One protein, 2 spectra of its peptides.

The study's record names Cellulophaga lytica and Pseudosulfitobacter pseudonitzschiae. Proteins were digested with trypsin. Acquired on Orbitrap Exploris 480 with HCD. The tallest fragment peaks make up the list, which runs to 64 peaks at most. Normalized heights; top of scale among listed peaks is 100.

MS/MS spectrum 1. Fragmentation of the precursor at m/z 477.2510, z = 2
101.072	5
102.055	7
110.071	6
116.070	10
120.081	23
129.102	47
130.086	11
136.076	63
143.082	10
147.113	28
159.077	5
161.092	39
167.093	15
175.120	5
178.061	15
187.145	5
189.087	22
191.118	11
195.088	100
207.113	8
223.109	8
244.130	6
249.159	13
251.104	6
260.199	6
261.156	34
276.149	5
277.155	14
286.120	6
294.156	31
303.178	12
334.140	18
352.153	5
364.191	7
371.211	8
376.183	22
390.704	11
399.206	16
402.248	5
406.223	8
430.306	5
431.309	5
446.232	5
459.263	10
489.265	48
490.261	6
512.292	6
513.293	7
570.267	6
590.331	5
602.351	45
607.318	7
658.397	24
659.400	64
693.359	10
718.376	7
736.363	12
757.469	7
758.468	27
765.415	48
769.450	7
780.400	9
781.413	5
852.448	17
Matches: {"TSYLLDNK": "high, 99%"}
What each peak is:
101.072	5	?
102.055	7	?
110.071	6	?
116.070	10	?
120.081	23	?
129.102	47	y1-H2O
130.086	11	y1-NH3
136.076	63	imm. Y
143.082	10	?
147.113	28	y1
159.077	5	?
161.092	39	a2
167.093	15	?
175.120	5	?
178.061	15	?
187.145	5	?
189.087	22	b2
191.118	11	?
195.088	100	?
207.113	8	?
223.109	8	?
244.130	6	y2-NH3
249.159	13	?
251.104	6	?
260.199	6	?
261.156	34	y2
276.149	5	?
277.155	14	?
286.120	6	?
294.156	31	?
303.178	12	?
334.140	18	b3-H2O
352.153	5	b3
364.191	7	?
371.211	8	?
376.183	22	y3
390.704	11	?
399.206	16	?
402.248	5	?
406.223	8	?
430.306	5	?
431.309	5	?
446.232	5	?
459.263	10	?
489.265	48	y4
490.261	6	?
512.292	6	?
513.293	7	?
570.267	6	?
590.331	5	?
602.351	45	y5
607.318	7	?
658.397	24	?
659.400	64	?
693.359	10	?
718.376	7	?
736.363	12	?
757.469	7	?
758.468	27	?
765.415	48	y6
769.450	7	?
780.400	9	?
781.413	5	?
852.448	17	y7

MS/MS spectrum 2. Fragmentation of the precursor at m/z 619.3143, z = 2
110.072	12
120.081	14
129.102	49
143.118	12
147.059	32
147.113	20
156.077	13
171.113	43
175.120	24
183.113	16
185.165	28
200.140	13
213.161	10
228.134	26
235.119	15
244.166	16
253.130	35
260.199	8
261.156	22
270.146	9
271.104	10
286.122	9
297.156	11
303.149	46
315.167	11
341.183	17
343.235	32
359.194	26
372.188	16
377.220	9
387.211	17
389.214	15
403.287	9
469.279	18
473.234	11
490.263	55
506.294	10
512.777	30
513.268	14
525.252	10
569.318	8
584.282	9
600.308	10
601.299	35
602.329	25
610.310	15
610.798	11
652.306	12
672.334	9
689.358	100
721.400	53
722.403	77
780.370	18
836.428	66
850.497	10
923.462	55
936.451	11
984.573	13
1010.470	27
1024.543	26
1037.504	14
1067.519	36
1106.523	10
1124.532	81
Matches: {"LGGSSFAQTQNK": "high, 99%"}
What each peak is:
110.072	12	?
120.081	14	imm. F
129.102	49	y1-H2O
143.118	12	a2
147.059	32	?
147.113	20	y1
156.077	13	?
171.113	43	b2
175.120	24	?
183.113	16	?
185.165	28	?
200.140	13	a3
213.161	10	?
228.134	26	b3
235.119	15	?
244.166	16	?
253.130	35	?
260.199	8	?
261.156	22	y2
270.146	9	?
271.104	10	?
286.122	9	?
297.156	11	b4-H2O
303.149	46	?
315.167	11	b4
341.183	17	?
343.235	32	?
359.194	26	?
372.188	16	y3-NH3
377.220	9	?
387.211	17	?
389.214	15	y3
403.287	9	?
469.279	18	?
473.234	11	y4-NH3
490.263	55	y4
506.294	10	?
512.777	30	?
513.268	14	?
525.252	10	y10-H2O²⁺
569.318	8	?
584.282	9	?
600.308	10	y5-H2O
601.299	35	y5-NH3
602.329	25	?
610.310	15	precursor-H2O²⁺
610.798	11	precursor-NH3²⁺
652.306	12	?
672.334	9	y6-NH3
689.358	100	y6
721.400	53	?
722.403	77	?
780.370	18	?
836.428	66	y7
850.497	10	?
923.462	55	y8
936.451	11	?
984.573	13	?
1010.470	27	?
1024.543	26	?
1037.504	14	?
1067.519	36	y10
1106.523	10	y11-H2O
1124.532	81	y11

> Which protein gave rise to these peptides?
Phosphoribosylformylglycinamidine synthase (purL, F0RIM6, Cellulophaga lytica).

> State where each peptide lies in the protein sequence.
LGGSSFAQTQNK (792-803), TSYLLDNK (937-944).

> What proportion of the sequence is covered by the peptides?
20 of the 1231 residues, or 2%.